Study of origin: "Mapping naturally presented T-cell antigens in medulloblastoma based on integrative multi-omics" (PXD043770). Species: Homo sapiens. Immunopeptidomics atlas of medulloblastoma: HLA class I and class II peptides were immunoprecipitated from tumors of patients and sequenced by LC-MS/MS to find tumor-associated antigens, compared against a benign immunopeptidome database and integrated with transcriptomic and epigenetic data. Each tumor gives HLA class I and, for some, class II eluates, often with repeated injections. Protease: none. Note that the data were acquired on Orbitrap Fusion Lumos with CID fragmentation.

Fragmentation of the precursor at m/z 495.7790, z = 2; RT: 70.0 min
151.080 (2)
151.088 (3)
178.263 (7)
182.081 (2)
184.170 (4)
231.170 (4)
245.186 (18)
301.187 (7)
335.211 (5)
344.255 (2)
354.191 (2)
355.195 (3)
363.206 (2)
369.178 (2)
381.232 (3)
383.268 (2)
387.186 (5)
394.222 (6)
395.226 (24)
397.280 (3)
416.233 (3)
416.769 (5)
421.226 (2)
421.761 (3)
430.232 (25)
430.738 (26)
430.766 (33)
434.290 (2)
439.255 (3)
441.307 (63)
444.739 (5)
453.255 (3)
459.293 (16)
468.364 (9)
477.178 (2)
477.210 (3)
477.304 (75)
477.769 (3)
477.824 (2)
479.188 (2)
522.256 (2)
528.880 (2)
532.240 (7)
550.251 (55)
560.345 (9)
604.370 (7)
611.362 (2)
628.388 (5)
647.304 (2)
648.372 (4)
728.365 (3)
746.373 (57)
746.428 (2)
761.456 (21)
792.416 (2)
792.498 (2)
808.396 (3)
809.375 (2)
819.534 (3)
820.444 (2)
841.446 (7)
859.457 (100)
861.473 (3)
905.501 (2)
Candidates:
1. VASEYPVIL 98%
Chemical formula: C47H75N9O14
Monoisotopic mass: 989.5433 Da
Precursor error: +0.1 ppm
Cleavages seen: 6 of 8
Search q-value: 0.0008
Annotated peaks: 859.457 (b8) | 441.307 (y4) | 746.373 (b7) | 550.251 (b5) | 245.186 (y2) | 841.446 (b8-H2O) | 532.240 (b5-H2O) | 604.370 (y5) | 387.186 (b4) | 728.365 (b7-H2O) | 369.178 (b4-H2O) | 344.255 (y3) | 522.256 (a5) | 647.304 (b6) | 820.444 (y7)